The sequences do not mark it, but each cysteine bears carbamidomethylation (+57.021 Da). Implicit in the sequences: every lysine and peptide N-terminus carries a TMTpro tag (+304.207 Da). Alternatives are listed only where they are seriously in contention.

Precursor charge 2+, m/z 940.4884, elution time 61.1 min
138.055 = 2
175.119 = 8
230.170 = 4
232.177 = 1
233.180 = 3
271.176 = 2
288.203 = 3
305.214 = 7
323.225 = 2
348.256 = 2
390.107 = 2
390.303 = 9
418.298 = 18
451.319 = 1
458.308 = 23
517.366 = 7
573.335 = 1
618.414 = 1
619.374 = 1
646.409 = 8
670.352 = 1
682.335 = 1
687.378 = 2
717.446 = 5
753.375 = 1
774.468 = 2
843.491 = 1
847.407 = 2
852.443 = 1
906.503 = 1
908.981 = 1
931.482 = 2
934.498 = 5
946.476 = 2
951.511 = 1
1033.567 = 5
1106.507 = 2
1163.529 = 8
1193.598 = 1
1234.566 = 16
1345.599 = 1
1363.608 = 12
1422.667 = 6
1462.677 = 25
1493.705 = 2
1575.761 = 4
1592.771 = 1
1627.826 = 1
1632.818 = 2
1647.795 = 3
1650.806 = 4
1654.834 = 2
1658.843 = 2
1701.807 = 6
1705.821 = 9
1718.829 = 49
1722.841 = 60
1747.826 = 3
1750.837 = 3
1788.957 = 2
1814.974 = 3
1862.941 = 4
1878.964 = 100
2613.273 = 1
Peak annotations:
m/z 175.119: y1 +R
m/z 288.203: y2 +I
m/z 458.308: y4 +AV
m/z 573.335: y5 +D
m/z 687.378: y6 +N
m/z 847.407: y7 +C
m/z 946.476: y8 +V
m/z 1106.507: y9 +C
m/z 1163.529: y10 +G
m/z 1234.566: y11 +A
m/z 1363.608: y12 +E
m/z 1462.677: y13 +V
m/z 418.298: b1 +I
m/z 517.366: b2 +V
m/z 646.409: b3 +E
m/z 717.446: b4 +A
m/z 774.468: b5 +G
m/z 934.498: b6 +C
m/z 1033.567: b7 +V
m/z 1193.598: b8 +C
m/z 1422.667: b10 +ND
m/z 1493.705: b11 +A
m/z 1592.771: b12 +V
m/z 271.176: y2-NH3
m/z 670.352: y6-NH3
m/z 1345.599: y12-H2O
m/z 390.303: a1
m/z 618.414: a3
m/z 906.503: a6
m/z 931.482: parent-H2O²⁺
m/z 390.107: internal CND
m/z 305.214: cleaved tag
Putative peptide: IVEAGCVCNDAVIR (99%)
Modifications: only the fixed ones
Elemental formula: C72[13C]7H135N21[15N]2O25S2
Monoisotopic mass: 1878.9616 Da
Precursor mass error: +0.3 ppm
Share of listed intensity explained: 41%
Backbone bonds with an ion: 13 of 13
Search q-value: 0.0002
Protein match: Calcium-transporting ATPase type 2C member 1 (Atp2c1, Q64566)
Residues: 404-417
Precursor neutral mass: 1878.962 Da
Stretches of unproven order: none

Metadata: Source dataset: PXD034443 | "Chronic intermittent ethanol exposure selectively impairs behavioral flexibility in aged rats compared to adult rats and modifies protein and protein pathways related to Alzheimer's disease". This sample is of Rattus norvegicus origin. Experimental condition: material: hippocampus; time: aged (70 weeks old at start); tmt mix: ethanol gavage and water gavage rats; fraction: 21. The proteins underwent trypsin digestion. For these measurements the instrument was Q Exactive HF.